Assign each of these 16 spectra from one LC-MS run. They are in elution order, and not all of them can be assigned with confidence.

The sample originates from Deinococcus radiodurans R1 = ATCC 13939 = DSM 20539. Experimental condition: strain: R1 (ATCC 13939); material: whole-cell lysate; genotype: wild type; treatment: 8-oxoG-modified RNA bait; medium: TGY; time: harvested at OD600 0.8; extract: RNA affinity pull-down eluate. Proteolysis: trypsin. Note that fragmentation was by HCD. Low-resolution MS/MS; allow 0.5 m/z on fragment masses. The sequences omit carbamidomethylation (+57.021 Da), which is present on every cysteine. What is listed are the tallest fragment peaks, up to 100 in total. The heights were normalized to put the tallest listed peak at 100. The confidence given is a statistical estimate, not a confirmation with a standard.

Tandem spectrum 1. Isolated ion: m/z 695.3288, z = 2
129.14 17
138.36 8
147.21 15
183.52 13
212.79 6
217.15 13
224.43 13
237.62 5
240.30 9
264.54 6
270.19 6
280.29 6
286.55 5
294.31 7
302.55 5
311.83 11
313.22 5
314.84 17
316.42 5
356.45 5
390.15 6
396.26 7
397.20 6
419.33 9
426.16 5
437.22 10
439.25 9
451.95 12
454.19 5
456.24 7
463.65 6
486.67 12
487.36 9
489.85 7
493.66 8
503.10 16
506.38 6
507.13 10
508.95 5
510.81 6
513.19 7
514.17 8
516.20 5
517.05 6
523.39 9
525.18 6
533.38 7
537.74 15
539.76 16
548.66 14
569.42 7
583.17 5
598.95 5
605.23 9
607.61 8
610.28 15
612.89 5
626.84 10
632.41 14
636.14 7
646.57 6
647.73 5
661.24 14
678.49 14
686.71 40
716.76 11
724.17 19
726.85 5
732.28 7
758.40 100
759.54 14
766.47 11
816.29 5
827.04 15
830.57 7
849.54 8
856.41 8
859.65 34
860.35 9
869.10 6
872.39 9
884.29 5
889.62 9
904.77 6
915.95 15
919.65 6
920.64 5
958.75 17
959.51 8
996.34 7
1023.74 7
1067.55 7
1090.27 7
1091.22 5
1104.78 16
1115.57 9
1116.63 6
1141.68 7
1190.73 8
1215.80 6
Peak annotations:
y1-H2O 129.14
y1 147.21
b2 217.15
b6 632.41
precursor-H2O++ 686.71
y8 758.40
y8 iso1 759.54
y9 859.65
Suggested sequence: TDSQVTPPADSGSK 90%

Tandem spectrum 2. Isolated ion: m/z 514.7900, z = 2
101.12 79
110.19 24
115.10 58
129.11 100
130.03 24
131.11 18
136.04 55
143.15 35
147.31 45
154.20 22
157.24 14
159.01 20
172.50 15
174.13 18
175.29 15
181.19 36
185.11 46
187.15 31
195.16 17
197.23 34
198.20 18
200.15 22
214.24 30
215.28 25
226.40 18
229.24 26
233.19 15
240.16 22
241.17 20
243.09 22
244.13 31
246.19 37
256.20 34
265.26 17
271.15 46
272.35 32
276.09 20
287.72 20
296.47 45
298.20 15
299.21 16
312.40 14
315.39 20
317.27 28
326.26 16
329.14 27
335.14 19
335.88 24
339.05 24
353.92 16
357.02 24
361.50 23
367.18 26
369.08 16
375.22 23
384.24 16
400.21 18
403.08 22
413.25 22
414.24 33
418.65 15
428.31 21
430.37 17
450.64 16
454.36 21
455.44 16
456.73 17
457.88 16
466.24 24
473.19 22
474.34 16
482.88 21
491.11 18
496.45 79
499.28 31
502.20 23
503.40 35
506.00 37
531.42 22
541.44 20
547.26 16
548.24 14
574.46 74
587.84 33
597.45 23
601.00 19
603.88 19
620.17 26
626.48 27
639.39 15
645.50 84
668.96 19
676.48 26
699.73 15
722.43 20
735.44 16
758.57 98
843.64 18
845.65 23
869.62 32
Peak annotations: none
Suggested sequence: unassigned

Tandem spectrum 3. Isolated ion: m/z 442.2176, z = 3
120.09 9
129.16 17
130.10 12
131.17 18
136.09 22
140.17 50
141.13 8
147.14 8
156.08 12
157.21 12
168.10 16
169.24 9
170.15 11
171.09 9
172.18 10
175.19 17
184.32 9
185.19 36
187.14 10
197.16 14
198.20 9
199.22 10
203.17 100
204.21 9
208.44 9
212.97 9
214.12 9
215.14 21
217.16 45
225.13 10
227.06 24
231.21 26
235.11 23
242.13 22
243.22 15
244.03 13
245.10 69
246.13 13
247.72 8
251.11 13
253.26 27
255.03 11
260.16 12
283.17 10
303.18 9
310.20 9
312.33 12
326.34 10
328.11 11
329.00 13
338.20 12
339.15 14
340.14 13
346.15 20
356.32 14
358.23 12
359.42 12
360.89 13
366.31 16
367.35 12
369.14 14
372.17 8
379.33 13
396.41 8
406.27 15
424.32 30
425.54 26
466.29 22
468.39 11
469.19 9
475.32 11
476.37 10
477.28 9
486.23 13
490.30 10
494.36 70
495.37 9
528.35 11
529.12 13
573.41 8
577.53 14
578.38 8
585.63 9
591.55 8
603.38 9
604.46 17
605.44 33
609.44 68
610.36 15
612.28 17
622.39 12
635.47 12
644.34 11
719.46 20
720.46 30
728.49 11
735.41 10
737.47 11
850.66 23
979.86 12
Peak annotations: none
Suggested sequence: not identified

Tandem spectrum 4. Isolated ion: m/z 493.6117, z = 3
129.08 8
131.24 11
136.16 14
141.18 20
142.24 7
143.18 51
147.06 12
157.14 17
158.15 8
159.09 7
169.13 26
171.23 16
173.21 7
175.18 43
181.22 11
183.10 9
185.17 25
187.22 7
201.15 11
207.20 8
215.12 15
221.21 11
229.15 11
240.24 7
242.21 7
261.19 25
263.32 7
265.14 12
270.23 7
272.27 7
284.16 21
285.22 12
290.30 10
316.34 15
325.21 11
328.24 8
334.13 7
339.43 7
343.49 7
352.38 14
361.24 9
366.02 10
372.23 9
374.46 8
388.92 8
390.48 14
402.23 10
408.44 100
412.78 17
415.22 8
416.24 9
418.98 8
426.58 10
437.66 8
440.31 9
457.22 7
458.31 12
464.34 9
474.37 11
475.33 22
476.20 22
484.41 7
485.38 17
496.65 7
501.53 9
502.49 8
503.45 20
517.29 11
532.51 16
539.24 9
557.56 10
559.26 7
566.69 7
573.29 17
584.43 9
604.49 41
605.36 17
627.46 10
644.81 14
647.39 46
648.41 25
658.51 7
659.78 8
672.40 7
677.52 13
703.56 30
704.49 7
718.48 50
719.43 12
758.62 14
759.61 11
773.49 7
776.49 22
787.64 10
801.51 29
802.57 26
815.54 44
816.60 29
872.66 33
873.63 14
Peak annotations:
y1 147.06
y2-NH3 187.22
b2-NH3 240.24
y3 261.19
b6++ 339.43
y7++ 352.38
b7++ 388.92
y4 390.48
y9++ 475.33
y5 503.45
y6 604.49
y6 iso1 605.36
b6 677.52
y7 703.56
y7 iso1 704.49
b7 776.49
Suggested sequence: KKGESFVVTLEGGK 98%

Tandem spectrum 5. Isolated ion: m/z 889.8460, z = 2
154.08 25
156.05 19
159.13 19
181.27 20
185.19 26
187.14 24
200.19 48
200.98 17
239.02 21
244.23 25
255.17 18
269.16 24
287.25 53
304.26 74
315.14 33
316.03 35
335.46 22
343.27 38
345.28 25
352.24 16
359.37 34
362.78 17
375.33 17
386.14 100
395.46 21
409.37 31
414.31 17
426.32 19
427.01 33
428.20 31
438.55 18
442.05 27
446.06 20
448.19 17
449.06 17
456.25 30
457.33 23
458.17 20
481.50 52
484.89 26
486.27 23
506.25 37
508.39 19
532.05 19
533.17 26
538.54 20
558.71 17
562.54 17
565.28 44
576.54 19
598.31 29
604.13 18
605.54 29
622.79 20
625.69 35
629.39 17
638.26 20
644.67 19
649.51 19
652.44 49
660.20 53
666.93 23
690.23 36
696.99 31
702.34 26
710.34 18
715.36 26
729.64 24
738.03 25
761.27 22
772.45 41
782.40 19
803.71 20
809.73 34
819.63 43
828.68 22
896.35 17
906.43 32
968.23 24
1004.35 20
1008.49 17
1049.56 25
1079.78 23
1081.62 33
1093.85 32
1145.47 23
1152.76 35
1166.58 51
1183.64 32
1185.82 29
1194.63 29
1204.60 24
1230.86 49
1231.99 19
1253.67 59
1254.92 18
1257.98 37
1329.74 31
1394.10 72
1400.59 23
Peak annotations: none
Suggested sequence: unidentified

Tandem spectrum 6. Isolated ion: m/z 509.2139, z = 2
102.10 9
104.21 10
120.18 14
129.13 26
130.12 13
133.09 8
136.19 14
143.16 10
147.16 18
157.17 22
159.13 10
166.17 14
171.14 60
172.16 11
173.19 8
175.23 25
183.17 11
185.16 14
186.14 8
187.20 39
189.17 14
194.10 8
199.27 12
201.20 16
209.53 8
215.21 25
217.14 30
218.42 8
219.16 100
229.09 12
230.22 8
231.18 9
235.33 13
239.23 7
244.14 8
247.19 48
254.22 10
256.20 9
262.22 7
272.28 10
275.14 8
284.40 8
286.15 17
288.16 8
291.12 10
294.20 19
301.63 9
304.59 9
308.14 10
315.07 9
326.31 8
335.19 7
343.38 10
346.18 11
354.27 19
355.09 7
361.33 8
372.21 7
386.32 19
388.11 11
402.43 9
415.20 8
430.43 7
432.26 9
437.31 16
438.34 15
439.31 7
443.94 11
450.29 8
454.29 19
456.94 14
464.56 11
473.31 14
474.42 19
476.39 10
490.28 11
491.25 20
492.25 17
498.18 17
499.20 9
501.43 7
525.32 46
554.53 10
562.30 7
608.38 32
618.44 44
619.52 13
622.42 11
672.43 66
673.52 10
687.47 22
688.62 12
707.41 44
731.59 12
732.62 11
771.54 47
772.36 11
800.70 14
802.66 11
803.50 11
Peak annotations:
imm. M 104.21
imm. F 120.18
y1-H2O 129.13
y1 147.16
a2 219.16
b2-H2O 229.09
b2 247.19
y2 294.20
b3 346.18
y3 454.29
y4 525.32
y5 672.43
y5 iso1 673.52
y6 771.54
y6 iso1 772.36
Suggested sequence: DMVM(ox)ACFK 95%

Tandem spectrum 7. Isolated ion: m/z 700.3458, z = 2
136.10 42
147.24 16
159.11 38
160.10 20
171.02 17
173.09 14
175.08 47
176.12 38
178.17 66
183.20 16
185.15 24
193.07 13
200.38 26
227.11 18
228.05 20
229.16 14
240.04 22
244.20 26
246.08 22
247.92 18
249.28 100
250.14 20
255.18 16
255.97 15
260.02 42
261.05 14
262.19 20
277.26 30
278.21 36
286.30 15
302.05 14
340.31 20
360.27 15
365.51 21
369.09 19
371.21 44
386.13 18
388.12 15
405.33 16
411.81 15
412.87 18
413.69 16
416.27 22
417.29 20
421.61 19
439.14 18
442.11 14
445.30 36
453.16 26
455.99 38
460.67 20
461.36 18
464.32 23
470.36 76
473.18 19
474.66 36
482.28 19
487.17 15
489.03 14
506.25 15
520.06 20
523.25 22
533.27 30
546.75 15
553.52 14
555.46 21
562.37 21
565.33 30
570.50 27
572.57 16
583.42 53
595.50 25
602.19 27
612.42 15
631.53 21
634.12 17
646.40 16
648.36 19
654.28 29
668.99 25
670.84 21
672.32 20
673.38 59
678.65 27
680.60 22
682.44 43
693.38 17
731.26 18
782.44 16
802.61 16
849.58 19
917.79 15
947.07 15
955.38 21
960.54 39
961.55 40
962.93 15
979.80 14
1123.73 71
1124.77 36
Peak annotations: none
Suggested sequence: none found

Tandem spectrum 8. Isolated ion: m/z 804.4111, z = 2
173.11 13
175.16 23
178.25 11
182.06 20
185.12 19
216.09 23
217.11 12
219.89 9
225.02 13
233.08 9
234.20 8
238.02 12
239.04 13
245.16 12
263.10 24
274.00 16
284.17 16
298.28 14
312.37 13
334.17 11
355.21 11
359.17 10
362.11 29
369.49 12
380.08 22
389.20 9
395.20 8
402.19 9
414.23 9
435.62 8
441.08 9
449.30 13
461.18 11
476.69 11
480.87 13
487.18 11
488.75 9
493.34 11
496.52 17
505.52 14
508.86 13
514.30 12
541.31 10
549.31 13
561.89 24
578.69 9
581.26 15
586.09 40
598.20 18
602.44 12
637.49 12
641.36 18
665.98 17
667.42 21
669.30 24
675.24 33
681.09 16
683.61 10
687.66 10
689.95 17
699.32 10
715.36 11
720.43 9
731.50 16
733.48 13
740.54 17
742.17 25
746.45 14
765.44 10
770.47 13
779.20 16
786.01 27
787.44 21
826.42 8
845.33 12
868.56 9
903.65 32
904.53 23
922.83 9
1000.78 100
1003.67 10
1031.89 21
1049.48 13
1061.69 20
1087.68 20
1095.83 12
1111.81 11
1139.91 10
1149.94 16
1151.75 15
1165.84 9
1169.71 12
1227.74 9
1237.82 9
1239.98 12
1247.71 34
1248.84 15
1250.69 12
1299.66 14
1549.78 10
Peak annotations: none
Suggested sequence: no confident match

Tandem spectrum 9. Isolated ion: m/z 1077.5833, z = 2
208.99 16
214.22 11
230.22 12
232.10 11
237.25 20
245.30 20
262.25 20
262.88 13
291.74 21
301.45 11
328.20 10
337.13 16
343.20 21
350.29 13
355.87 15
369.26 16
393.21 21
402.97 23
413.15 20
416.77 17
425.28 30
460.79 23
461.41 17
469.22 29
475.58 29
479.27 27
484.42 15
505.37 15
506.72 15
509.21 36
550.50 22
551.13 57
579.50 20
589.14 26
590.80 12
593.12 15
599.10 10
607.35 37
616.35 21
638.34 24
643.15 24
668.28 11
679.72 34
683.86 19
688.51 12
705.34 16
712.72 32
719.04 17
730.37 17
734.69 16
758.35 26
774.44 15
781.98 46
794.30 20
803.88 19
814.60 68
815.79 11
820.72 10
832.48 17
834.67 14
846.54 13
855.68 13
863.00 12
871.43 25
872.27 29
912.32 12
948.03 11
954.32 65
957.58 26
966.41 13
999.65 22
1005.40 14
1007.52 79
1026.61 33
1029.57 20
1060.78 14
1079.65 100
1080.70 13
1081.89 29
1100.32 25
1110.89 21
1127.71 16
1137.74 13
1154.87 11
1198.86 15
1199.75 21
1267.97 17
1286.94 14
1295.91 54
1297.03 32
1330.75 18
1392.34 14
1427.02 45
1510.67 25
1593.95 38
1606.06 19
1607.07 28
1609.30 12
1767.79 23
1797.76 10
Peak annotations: none
Suggested sequence: unknown

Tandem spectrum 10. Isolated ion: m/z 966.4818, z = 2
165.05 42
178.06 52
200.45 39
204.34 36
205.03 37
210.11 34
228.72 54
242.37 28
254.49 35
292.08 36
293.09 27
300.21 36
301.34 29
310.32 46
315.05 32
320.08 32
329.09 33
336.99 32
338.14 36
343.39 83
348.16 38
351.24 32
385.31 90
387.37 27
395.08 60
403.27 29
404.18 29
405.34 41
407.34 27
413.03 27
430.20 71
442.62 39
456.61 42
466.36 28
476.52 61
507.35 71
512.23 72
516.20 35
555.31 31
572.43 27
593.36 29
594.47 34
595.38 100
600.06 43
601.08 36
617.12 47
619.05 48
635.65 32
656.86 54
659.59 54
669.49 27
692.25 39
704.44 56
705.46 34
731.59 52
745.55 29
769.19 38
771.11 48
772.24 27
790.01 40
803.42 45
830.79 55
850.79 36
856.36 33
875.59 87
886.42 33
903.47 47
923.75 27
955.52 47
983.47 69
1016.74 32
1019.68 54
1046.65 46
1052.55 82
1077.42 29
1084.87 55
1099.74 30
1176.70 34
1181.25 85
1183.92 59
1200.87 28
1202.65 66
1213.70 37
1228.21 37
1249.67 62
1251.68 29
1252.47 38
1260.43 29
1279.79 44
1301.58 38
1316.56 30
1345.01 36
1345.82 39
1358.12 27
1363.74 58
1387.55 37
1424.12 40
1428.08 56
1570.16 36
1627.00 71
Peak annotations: none
Suggested sequence: unknown

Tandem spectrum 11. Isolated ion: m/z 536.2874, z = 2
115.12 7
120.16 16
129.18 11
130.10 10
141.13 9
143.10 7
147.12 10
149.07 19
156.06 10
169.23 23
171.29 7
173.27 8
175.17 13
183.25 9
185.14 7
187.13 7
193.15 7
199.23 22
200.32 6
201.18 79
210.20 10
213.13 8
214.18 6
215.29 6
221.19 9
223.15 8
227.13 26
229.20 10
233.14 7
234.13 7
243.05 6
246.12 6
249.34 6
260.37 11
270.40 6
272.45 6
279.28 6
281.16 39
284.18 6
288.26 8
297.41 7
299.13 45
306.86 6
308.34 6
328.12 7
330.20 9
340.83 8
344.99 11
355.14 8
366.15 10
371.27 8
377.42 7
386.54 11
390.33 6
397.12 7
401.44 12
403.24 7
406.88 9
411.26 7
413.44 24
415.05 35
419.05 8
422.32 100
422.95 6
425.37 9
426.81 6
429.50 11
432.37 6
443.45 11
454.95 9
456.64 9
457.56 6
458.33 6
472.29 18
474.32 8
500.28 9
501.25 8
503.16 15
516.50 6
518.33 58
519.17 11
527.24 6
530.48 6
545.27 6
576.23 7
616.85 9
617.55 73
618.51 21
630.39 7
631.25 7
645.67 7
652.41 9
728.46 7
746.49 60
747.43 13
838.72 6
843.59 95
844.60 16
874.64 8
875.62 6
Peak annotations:
y1 175.17
a2 201.18
b2 229.20
y2-H2O 270.40
y2 288.26
b3-H2O 308.34
y3 401.44
y7++ 422.32
y4 530.48
y5 617.55
y5 iso1 618.51
y6-H2O 728.46
y6 746.49
y6 iso1 747.43
y7 843.59
y7 iso1 844.60
Suggested sequence: DLPESELLR 98%

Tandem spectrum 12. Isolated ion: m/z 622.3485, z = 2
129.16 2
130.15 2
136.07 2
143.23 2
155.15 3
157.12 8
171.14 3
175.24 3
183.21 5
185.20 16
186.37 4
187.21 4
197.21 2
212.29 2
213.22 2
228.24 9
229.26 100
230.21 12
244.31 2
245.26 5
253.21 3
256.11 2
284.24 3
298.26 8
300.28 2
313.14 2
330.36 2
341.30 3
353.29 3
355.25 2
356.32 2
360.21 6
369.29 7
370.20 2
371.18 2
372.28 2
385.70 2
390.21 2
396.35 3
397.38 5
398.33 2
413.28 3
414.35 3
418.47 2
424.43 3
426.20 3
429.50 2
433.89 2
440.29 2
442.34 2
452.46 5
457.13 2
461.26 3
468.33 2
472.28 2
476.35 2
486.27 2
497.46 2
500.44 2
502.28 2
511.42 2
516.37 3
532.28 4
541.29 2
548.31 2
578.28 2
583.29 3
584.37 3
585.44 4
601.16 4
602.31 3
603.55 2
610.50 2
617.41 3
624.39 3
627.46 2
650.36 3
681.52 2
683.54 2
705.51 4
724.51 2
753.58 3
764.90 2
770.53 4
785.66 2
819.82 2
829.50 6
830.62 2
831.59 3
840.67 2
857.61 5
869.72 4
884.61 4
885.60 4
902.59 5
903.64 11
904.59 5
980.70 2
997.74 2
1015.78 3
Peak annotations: none
Suggested sequence: unassigned

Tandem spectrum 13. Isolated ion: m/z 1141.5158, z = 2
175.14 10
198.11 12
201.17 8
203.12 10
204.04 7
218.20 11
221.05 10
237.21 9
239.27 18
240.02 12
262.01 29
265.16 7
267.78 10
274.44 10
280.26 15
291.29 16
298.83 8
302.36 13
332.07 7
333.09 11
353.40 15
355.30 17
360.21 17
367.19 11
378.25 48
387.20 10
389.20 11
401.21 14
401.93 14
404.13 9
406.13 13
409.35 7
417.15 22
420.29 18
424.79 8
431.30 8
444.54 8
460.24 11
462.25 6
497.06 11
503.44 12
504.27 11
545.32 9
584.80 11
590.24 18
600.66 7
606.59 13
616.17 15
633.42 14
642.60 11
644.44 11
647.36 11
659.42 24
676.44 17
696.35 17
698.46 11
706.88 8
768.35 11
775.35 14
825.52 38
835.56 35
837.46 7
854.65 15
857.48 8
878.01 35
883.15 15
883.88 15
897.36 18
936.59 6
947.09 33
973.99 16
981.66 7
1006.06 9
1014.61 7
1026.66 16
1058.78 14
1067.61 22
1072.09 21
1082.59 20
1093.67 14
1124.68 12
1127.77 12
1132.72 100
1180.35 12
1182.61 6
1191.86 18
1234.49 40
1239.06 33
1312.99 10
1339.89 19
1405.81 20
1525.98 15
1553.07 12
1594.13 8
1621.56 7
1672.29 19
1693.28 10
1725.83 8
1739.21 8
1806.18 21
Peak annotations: none
Suggested sequence: unknown

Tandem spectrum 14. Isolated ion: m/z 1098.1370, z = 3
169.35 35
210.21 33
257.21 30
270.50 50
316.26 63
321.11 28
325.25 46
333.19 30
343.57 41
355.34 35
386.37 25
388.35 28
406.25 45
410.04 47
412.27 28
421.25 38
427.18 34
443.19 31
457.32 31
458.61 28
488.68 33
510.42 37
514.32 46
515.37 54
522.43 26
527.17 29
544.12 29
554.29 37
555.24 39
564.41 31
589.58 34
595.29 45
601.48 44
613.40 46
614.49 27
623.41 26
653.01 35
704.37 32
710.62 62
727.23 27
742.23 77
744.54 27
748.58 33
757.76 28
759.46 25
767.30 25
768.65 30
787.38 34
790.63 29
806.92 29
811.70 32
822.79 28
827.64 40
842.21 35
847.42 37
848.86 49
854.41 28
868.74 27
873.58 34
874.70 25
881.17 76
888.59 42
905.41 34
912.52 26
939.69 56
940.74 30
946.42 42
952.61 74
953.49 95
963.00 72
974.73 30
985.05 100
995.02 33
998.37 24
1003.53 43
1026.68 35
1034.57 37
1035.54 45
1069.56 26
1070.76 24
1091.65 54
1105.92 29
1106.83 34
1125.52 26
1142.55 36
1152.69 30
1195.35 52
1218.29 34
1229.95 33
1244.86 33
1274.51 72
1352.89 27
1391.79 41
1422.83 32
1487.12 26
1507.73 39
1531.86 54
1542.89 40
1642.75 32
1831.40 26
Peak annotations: none
Suggested sequence: no reliable match

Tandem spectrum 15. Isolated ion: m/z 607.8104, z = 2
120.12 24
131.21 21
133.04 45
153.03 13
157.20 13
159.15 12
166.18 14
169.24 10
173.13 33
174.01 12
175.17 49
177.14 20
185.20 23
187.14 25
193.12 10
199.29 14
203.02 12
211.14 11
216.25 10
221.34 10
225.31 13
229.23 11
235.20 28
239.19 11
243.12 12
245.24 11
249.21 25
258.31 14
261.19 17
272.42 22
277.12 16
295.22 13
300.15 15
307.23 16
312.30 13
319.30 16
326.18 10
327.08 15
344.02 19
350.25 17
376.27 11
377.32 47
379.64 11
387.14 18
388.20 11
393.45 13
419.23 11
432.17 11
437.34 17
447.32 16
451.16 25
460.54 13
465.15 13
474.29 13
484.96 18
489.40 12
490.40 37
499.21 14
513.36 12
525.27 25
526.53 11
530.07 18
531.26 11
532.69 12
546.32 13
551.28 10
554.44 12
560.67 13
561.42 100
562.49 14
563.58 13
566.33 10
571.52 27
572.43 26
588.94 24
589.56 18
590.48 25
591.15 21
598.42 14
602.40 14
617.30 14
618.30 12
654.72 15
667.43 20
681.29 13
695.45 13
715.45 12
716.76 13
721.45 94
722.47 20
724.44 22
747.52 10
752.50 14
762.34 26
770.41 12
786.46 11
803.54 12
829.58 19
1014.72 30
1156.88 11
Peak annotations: none
Suggested sequence: unidentified

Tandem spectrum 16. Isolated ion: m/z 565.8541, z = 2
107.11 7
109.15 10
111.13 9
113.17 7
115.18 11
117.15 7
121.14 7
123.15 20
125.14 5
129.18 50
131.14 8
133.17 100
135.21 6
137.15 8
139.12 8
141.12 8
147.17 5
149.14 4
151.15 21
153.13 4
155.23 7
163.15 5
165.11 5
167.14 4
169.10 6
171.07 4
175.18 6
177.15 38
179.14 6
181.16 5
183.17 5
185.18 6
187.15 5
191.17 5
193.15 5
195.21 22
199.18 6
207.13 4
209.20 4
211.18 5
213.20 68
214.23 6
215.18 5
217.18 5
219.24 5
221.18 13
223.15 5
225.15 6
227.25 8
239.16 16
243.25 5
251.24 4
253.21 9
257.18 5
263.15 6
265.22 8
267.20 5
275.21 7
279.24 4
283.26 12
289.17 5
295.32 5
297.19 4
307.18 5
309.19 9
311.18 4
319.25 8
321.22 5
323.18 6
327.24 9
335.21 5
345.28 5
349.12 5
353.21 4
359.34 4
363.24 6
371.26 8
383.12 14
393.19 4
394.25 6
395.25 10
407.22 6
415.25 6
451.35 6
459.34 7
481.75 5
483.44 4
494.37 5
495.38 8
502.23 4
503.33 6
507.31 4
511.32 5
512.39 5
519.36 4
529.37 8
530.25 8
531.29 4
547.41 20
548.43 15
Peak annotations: none
Suggested sequence: no peptide assigned